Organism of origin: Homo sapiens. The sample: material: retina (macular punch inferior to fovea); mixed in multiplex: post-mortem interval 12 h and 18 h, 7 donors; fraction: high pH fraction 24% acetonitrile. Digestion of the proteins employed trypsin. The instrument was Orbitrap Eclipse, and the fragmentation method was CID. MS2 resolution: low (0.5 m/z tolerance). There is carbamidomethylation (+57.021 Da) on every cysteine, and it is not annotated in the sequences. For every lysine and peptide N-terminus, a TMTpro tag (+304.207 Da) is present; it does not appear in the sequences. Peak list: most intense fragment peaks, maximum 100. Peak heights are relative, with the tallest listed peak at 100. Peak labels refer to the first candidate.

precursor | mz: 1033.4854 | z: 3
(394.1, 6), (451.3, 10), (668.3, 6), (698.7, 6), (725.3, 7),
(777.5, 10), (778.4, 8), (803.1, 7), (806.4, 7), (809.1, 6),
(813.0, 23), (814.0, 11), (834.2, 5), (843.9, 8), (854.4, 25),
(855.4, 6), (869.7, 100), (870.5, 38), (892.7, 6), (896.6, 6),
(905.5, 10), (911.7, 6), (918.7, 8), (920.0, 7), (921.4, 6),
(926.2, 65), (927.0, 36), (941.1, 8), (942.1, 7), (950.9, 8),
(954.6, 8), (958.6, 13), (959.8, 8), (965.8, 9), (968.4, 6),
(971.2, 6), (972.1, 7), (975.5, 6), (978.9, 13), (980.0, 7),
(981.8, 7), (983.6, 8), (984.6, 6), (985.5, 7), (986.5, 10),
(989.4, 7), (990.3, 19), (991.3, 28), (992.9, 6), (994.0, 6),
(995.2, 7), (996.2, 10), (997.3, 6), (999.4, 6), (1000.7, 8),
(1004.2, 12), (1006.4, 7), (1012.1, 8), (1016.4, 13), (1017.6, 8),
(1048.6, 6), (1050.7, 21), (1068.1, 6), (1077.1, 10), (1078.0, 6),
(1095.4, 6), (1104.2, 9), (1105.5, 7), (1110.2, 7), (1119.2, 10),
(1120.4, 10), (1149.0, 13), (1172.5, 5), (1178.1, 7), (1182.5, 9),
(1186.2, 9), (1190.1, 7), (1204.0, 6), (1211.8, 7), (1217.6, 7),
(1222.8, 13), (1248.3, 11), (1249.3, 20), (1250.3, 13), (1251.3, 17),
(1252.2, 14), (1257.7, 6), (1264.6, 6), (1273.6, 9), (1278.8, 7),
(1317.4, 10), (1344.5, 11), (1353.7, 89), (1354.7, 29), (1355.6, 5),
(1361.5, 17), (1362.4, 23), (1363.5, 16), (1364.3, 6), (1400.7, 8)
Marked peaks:
y3: 394.1
b11 2+: 777.5
b12 2+: 813.0
b13 2+: 869.7
b14 2+: 926.2
a6: 958.6
b6 or y9-H2O: 986.5
y9: 1004.2
b18 2+: 1149.0
y11: 1248.3
b20 2+: 1251.3
y12: 1361.5
y24 2+: 1362.4
Candidates, best first:
1. AELRPDFFDSAAIIEDDSGFGM[Oxidation]PMF (70%)
2. AELRPDFFDSAAIIEDDSGFGMPM[Oxidation]F (25%)
The fragments leave the site open.
Taxon: Homo sapiens
Observed mass: 3097.434 Da